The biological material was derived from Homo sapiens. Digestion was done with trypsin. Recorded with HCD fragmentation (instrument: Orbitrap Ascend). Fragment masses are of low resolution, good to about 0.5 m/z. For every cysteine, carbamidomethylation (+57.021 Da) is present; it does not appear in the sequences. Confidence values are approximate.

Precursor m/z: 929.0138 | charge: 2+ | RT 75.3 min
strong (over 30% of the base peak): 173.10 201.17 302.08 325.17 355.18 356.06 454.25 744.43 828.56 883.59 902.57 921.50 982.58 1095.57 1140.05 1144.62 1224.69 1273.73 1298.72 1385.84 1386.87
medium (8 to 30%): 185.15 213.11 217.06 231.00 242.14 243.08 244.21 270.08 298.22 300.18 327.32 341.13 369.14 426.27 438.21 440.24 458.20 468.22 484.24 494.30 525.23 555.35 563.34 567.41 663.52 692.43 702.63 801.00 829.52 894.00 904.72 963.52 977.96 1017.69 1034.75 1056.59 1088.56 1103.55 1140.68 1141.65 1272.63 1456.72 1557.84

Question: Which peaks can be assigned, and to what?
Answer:
173.10  a2+
201.17  b2+
300.18  b3+
355.18  y3+
356.06  y3+ M+1
454.25  b5-H2O+
484.24  y4+
744.43  y6+
902.57  y8+
1088.56  y9+
1095.57  b11-H2O+
1298.72  y11+
1385.84  y12+
1386.87  y12+ M+1
1456.72  y13+
1557.84  y14+

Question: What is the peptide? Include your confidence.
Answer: SLVTASPLWASFLESLK(+8) (99%)

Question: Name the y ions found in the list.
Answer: y3, y4, y6, y8, y9, y11, y12, y13 and y14.